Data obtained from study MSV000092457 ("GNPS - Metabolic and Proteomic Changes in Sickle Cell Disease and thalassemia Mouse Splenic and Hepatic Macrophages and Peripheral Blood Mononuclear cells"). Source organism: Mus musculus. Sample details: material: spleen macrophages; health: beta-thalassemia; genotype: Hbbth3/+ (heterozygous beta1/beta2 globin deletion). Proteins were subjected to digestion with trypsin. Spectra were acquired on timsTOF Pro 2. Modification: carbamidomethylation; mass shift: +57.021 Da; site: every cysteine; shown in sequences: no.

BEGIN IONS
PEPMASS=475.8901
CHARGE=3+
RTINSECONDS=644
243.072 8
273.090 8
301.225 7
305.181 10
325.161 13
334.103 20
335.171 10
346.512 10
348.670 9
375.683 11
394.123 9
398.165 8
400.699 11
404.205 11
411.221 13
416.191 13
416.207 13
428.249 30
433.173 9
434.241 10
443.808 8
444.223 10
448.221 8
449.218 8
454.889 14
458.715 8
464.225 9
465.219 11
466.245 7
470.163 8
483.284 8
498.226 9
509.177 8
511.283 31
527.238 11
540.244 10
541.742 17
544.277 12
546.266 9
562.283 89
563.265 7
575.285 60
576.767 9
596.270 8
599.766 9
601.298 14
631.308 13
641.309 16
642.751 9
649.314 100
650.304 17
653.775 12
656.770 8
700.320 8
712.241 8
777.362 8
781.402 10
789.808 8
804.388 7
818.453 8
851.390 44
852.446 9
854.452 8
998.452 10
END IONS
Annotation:
mz,ion
305.181,y3
562.283,y5
649.314,y6
325.161,y6++
851.390,y7
428.249,b4
575.285,b5
777.362,b6
544.277,y5-H2O
631.308,y6-H2O
411.221,b4-NH3
511.283,b5-CH4SO
Call: KLGEM(+15.99)W(+15.99)SEQSAK
Chance of being right: 40%
Precursor neutral mass: 1424.648 Da